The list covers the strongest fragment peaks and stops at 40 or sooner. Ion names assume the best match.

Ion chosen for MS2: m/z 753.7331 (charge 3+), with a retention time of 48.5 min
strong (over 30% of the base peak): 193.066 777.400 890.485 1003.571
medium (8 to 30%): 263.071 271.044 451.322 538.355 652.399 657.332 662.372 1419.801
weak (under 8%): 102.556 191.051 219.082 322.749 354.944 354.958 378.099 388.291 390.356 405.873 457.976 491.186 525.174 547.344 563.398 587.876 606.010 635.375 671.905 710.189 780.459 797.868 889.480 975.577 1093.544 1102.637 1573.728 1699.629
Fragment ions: 451.322 y1, 538.355 y2, 652.399 y3, 780.459 y4, 547.344 b2, 662.372 b3, 777.400 b4, 890.485 b5, 1003.571 b6, 1102.637 b7, 635.375 y3-17, 1093.544 y7-64, 975.577 a6, 263.071 internal M(+15.99)D, 378.099 internal M(+15.99)DD
First choice: (+304.21)-LEDDILVM(+15.99)DDQNSK(+304.21)
Estimated probability: 0.99
Close rivals: none
Modified residues: a TMTpro tag on the N-terminus, oxidation on M8 and a TMTpro tag on K14
Precursor mass error: +7.8 ppm
Share of listed intensity explained: 66%
Backbone bonds with an ion: 10 of 13
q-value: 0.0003
From protein: Myosin-11 (Myh11, O08638)
Position in protein: 983-996
Neutral mass: 2258.177 Da

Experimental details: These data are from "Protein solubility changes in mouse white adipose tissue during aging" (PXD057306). The sample was obtained from Mus musculus. The study examines how protein solubility (the insoluble proteome) changes in mouse white adipose tissue with aging. Soluble and insoluble tissue fractions were labeled with 18-plex TMT, pooled into one mix, and analyzed as a series of basic pH reverse phase fractions. Sample details: run type: fraction series; material: white adipose tissue; fraction: basic pH reverse phase fraction 19. The digesting enzyme was trypsin. The spectra come from Q Exactive HF, and fragmentation was by HCD.